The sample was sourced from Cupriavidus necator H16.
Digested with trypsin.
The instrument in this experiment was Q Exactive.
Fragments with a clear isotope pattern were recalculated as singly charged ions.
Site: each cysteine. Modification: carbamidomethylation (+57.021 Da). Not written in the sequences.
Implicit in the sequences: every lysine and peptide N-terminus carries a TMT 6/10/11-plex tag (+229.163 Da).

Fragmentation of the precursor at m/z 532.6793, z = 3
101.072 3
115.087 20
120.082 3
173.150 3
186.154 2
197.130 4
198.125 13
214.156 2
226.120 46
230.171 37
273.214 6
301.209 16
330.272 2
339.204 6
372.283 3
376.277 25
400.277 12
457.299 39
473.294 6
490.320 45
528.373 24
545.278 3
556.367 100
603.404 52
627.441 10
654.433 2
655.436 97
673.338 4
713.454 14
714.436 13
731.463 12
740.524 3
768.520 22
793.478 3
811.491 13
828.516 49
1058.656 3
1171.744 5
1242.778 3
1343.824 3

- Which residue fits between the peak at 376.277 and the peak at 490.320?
  A difference of 114.043 is observed; it matches asparagine (N), residue mass 114.043.

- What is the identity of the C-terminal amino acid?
  That is lysine (K).

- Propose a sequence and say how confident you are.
  AVGVVIPQLNK (prob. 0.99)

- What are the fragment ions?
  [(376.277, "y_1 +K"), (490.320, "y_2 +N"), (603.404, "y_3 +L"), (731.463, "y_4 +Q"), (828.516, "y_5 +P"), (301.209, "b_1 +A"), (400.277, "b_2 +V"), (457.299, "b_3 +G"), (556.367, "b_4 +V"), (655.436, "b_5 +V"), (768.520, "b_6 +I"), (473.294, "y_2-NH3"), (713.454, "y_4-H2O"), (714.436, "y_4-NH3"), (811.491, "y_5-NH3"), (273.214, "a_1"), (372.283, "a_2"), (528.373, "a_4"), (627.441, "a_5"), (740.524, "a_6"), (198.125, "int(PQ-CO)"), (226.120, "int(PQ)"), (339.204, "int(IPQ)"), (101.072, "imm(Q)"), (230.171, "whole tag")]

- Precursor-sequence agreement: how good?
  From the calculated m/z, 532.6798, an error of -1.0 ppm follows.

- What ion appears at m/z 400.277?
  mz=400.277; ion=b_2; description=the first 2 residues (AV), charge 1+

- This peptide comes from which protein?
  Glyceraldehyde-3-phosphate dehydrogenase (gapA, Q0K700), residues 215 to 225.

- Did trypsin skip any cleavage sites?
  The peptide contains none.